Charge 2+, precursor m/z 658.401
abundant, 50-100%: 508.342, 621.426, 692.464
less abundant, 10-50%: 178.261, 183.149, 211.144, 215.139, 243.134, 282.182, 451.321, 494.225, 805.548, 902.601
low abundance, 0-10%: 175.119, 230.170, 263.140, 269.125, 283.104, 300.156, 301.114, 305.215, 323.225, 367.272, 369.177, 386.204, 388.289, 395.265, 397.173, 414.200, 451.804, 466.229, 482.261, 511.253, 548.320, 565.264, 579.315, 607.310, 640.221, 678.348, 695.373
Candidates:
  LEGNPIALGK[+304.2071]: high, 99%
PTMs: a TMTpro tag on K10
Calculated mass: 1314.7832 Da
Bond coverage: 8 of 9
Protein: Mimecan (Ogn, Q62000)
Organism: Mus musculus
Neutral mass: 1314.787 Da
Residues whose order the peaks leave open: L1-E2
Fragment annotation: 183.149: int PI-CO | 211.144: int PI | 215.139: a_2 | 243.134: b_2 | 269.125: int GNP | 282.182: int PIA | 283.104: int EGN-H2O | 300.156: b_3 | 301.114: int EGN | 305.215: cleaved tag | 386.204: a_4 | 395.265: int PIAL | 397.173: b_4-NH3 | 414.200: b_4 | 451.321: y_1 | 451.804: y_6++ | 494.225: b_5-NH3 | 508.342: y_2 | 511.253: b_5 | 607.310: b_6-NH3 | 621.426: y_3 | 678.348: b_7-NH3 | 692.464: y_4 | 695.373: b_7 | 805.548: y_5 | 902.601: y_6

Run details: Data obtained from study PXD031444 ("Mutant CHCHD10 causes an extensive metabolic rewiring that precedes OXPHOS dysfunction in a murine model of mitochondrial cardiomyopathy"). The origin of the sample is Mus musculus. Sample details: material: heart. enzyme=trypsin. The peptide ions were fragmented by HCD; the mass spectrometer was Orbitrap Fusion Lumos.